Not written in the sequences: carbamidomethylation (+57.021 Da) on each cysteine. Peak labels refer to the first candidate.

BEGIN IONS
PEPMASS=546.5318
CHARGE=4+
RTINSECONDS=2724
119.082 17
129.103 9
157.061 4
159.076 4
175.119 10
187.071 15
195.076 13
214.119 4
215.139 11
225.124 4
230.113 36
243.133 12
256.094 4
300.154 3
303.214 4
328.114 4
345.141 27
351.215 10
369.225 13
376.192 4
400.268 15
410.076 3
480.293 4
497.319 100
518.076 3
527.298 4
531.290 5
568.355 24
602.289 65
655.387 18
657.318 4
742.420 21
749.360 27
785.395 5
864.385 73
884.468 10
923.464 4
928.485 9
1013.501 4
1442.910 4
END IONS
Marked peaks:
303.214 → y2
400.268 → y3
497.319 → y4
568.355 → y5
655.387 → y6
742.420 → y7
928.485 → y9
785.395 → b6
1013.501 → b8
129.103 → y1-18
480.293 → y4-17
300.154 → internal LEG
351.215 → internal PPR
Proposed peptide: KRDQEQVELEGESSAPPRK
Estimated probability: 0.99
Close rivals: none in contention
Mods: none
Chemical formula: C90H151N29O34
Monoisotopic mass: 2182.0978 Da
Explained intensity: 37%
Backbone bonds with an ion: 9 of 18
Protein match: DET1- and DDB1-associated protein 1 (DDA1, Q9BW61)
Position in protein: 71-89

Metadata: organism=Homo sapiens. Digested with trypsin. Peptide fragmentation: HCD.